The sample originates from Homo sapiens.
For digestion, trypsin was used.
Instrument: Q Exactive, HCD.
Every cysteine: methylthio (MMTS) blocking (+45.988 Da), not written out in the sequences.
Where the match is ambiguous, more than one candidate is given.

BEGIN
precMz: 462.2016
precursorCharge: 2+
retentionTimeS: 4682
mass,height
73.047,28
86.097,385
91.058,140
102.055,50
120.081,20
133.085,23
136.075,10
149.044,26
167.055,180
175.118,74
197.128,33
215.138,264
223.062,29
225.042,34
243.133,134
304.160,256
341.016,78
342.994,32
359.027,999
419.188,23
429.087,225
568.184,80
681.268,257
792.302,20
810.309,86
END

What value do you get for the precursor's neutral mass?
922.389 Da, from (m/z − 1.00728) × 2.

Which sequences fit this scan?
LELCDER
Match confidence: 99%

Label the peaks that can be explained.
86.10: Imm-L/I
102.06: Imm-E
175.12: y1
215.14: a2
243.13: b2
304.16: y2
419.19: y3
568.18: y4
681.27: y5
792.30: y6-H2O
810.31: y6

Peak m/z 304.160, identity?
m/z 304.160 is y2: the last 2 residues (ER), charge 1+.

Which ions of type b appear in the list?
b2.